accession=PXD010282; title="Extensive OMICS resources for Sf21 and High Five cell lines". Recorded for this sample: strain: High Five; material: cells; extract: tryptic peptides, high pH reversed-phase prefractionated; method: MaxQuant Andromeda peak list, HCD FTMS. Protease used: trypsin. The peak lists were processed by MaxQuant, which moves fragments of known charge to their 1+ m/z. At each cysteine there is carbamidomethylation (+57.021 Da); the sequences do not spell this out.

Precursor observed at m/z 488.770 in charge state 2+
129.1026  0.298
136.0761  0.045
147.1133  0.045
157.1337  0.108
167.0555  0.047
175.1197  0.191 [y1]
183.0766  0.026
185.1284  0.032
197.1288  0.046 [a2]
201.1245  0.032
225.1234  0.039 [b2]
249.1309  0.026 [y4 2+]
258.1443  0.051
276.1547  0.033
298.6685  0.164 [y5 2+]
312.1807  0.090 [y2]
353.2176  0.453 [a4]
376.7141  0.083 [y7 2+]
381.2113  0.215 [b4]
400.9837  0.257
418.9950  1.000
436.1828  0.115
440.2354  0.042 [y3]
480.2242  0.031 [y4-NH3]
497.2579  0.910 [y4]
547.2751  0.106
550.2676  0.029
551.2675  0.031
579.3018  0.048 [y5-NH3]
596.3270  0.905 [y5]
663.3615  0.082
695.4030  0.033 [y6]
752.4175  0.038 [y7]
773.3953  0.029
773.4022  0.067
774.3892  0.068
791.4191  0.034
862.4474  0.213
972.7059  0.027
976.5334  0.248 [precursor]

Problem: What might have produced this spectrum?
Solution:
1. (pyro)-QLGVVGQHR	99%